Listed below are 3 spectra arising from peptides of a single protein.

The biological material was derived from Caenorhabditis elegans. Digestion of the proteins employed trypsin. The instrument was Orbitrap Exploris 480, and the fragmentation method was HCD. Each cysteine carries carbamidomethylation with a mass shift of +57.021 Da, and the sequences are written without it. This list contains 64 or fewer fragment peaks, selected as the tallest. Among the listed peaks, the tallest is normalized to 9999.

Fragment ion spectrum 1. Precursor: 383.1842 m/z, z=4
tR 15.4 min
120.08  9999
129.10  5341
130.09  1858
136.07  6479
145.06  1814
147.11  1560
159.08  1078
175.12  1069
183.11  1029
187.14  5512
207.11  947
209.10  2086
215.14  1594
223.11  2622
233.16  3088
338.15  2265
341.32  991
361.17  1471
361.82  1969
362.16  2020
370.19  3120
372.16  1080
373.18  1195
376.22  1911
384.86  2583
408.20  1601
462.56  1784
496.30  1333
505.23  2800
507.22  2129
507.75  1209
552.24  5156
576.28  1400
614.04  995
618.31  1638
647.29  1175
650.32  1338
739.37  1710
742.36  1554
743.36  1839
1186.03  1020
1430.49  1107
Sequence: GSYAHAGFPEHAASK
Probability correct: 99%
Peak annotations:
120.08  9999 = imm F
129.10  5341 = y1-H2O
130.09  1858 = y1-NH3
136.07  6479 = imm Y
145.06  1814 = b2
147.11  1560 = y1
159.08  1078 = ?
175.12  1069 = ?
183.11  1029 = ?
187.14  5512 = ?
207.11  947 = ?
209.10  2086 = ?
215.14  1594 = ?
223.11  2622 = ?
233.16  3088 = ?
338.15  2265 = ?
341.32  991 = ?
361.17  1471 = ?
361.82  1969 = ?
362.16  2020 = ?
370.19  3120 = y7++
372.16  1080 = internal YAH
373.18  1195 = ?
376.22  1911 = y4
384.86  2583 = ?
408.20  1601 = y12+++
462.56  1784 = y13+++
496.30  1333 = ?
505.23  2800 = ?
507.22  2129 = ?
507.75  1209 = y10++
552.24  5156 = ?
576.28  1400 = y11++
614.04  995 = ?
618.31  1638 = ?
647.29  1175 = ?
650.32  1338 = ?
739.37  1710 = y7
742.36  1554 = ?
743.36  1839 = ?
1186.03  1020 = ?
1430.49  1107 = ?

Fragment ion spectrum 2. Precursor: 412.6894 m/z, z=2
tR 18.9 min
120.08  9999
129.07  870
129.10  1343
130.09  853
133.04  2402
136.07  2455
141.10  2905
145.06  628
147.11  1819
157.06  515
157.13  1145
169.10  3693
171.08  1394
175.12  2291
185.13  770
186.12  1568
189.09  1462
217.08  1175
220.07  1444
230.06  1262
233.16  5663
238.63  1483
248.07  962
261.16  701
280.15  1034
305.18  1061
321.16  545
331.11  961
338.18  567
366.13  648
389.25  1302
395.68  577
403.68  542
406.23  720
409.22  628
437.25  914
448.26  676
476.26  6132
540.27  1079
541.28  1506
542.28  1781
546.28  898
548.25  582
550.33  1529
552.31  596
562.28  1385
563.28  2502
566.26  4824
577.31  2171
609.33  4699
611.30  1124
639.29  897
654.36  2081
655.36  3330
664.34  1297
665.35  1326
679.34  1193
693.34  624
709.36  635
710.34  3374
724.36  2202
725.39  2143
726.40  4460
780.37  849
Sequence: CSTPFGR
Probability correct: 85%
Peak annotations:
120.08  9999 = imm F
129.07  870 = ?
129.10  1343 = ?
130.09  853 = ?
133.04  2402 = a1
136.07  2455 = ?
141.10  2905 = ?
145.06  628 = ?
147.11  1819 = ?
157.06  515 = ?
157.13  1145 = ?
169.10  3693 = ?
171.08  1394 = ?
175.12  2291 = y1
185.13  770 = ?
186.12  1568 = ?
189.09  1462 = ?
217.08  1175 = ?
220.07  1444 = a2
230.06  1262 = b2-H2O
233.16  5663 = ?
238.63  1483 = y4++
248.07  962 = b2
261.16  701 = ?
280.15  1034 = y5-H2O++
305.18  1061 = ?
321.16  545 = ?
331.11  961 = b3-H2O
338.18  567 = ?
366.13  648 = ?
389.25  1302 = ?
395.68  577 = ?
403.68  542 = p-H2O++
406.23  720 = ?
409.22  628 = ?
437.25  914 = ?
448.26  676 = ?
476.26  6132 = y4
540.27  1079 = ?
541.28  1506 = ?
542.28  1781 = ?
546.28  898 = ?
548.25  582 = ?
550.33  1529 = ?
552.31  596 = ?
562.28  1385 = ?
563.28  2502 = ?
566.26  4824 = ?
577.31  2171 = y5
609.33  4699 = ?
611.30  1124 = ?
639.29  897 = ?
654.36  2081 = ?
655.36  3330 = ?
664.34  1297 = y6
665.35  1326 = ?
679.34  1193 = ?
693.34  624 = ?
709.36  635 = ?
710.34  3374 = ?
724.36  2202 = ?
725.39  2143 = ?
726.40  4460 = ?
780.37  849 = ?

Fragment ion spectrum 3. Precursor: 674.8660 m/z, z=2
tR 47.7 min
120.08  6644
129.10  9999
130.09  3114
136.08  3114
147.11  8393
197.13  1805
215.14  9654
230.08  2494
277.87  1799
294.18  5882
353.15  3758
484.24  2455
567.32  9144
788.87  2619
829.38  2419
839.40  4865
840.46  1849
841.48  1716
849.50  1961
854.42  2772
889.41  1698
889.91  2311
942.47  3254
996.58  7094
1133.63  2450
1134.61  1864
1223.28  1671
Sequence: SQHFDTILLFK
Probability correct: 99%
Peak annotations:
120.08  6644 = imm F
129.10  9999 = y1-H2O
130.09  3114 = y1-NH3
136.08  3114 = ?
147.11  8393 = y1
197.13  1805 = internal TI-H2O
215.14  9654 = internal TI
230.08  2494 = ?
277.87  1799 = ?
294.18  5882 = y2
353.15  3758 = b3
484.24  2455 = ?
567.32  9144 = y9++
788.87  2619 = ?
829.38  2419 = b7
839.40  4865 = ?
840.46  1849 = ?
841.48  1716 = ?
849.50  1961 = y7
854.42  2772 = ?
889.41  1698 = ?
889.91  2311 = ?
942.47  3254 = b8
996.58  7094 = y8
1133.63  2450 = y9
1134.61  1864 = ?
1223.28  1671 = ?

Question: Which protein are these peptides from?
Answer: DNA mismatch repair protein (msh-6, Q9N3T8).

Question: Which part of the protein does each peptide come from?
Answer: SQHFDTILLFK (262-272), GSYAHAGFPEHAASK (298-312), CSTPFGR (602-608).

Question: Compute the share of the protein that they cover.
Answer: 33 out of 1186 residues (3%).